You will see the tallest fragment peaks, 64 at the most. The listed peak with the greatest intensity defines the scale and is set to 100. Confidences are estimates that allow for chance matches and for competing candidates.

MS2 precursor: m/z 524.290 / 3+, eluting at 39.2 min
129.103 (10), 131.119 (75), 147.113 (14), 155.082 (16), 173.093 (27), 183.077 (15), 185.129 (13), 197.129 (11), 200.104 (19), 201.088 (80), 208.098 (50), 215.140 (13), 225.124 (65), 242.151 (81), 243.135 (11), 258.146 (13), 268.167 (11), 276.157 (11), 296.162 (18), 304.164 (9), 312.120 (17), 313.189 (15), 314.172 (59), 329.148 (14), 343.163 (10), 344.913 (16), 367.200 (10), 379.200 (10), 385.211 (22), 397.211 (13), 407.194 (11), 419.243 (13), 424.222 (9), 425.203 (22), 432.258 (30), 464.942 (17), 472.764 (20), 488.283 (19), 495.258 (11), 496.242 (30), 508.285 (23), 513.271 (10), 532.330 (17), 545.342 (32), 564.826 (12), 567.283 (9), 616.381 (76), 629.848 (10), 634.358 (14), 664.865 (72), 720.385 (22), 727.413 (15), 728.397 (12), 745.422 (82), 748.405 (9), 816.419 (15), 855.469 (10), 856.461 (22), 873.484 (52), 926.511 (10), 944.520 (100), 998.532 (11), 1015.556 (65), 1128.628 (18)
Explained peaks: y1 +K = 147.113, y2 +E = 276.157, y3 +R = 432.258, y4 +L = 545.342, y5 +A = 616.381, y6 +E = 745.422, y7 +Q = 873.484, y8 +A = 944.520, y8++ = 472.764, y9 +A = 1015.556, y9++ = 508.285, y10++ +L = 564.826, y12++ +AE = 664.865, b2 +LQ = 242.151, b3 +A = 313.189, y1-H2O = 129.103, y2-H2O = 258.146, y6-H2O = 727.413, y6-NH3 = 728.397, y7-H2O = 855.469, y7-NH3 = 856.461, y8-H2O = 926.511, y9-NH3 = 998.532, y13-NH3++ = 720.385, b2-NH3 = 225.124, b3-NH3 = 296.162, b4-H2O = 424.222, b4-NH3 = 425.203, AE-CO internal = 173.093, AE-H2O internal = 183.077, LA internal = 185.129, QA internal = 200.104, AE internal = 201.088, EL-CO internal = 215.140, EL internal = 243.135, AEL internal = 314.172, QAE internal = 329.148, AELA internal = 385.211
Interpretation: LQAELAAQEALREK as its M+1 isotope (confidence 90%)
Modifications: none; Theoretical neutral mass: 1568.8522 Da; Protein: Leucine-rich repeat-containing protein 45 (LRRC45, Q96CN5); Protein positions: 583-596; Organism: Homo sapiens

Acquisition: The sample was sourced from Homo sapiens. The digest was prepared with trypsin. The method of fragmentation was HCD.